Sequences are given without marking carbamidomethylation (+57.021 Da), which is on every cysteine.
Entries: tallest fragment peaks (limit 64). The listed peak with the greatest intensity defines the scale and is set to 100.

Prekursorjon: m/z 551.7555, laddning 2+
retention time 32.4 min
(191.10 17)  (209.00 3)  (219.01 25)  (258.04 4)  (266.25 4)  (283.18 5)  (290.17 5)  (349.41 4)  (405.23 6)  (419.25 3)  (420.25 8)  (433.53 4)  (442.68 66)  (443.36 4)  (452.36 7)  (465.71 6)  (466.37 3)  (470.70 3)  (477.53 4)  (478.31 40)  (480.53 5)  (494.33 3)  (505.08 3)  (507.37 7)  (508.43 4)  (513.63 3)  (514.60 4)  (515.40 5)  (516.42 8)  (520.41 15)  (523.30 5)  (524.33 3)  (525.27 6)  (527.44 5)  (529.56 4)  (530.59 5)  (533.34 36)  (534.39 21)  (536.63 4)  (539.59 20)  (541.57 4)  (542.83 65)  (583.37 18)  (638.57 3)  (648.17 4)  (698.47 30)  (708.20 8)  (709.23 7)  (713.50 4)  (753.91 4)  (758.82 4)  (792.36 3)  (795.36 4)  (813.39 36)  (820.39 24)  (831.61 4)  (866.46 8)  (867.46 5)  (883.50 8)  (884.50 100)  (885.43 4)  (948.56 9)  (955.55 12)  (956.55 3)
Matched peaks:
283.18 → y2 +QK[Label:13C(6)15N(2)]
420.25 → y3 +H
583.37 → y4 +Y
698.47 → y5 +D
813.39 → y6 +D
884.50 → y7 +A
442.68 → y7^2
955.55 → y8 +A
478.31 → y8^2
219.01 → b2 +FA
290.17 → b3 +A
405.23 → b4 +D
520.41 → b5 +D
820.39 → b7 +YH
948.56 → b8 +Q
266.25 → y2-17
795.36 → y6-18
866.46 → y7-18
191.10 → a2
542.83 → p-18^2
885.43 → y7 13C
956.55 → y8 13C
First choice: FAADDYHQK[Label:13C(6)15N(2)]
Assignment confidence: almost certain
Runners-up: none close
Chemical formula: C43[13C]6H67N11[15N]2O16
Calculated monoisotopic mass: 1101.4971 Da
Precursor mass error: -0.6 ppm
Bond coverage: 8 of 8
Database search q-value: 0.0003
Source protein: Aspartate carbamoyltransferase catalytic subunit (pyrB, A6QGA1)
Location: 224-232

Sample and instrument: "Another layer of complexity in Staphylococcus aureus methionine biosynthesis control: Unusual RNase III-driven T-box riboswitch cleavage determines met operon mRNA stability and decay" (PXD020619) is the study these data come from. The sample under study is from Staphylococcus aureus subsp. aureus str. Newman. Digestion was done with trypsin. Fragmentation type: CID. Expect fragment mass errors of up to 0.5 m/z.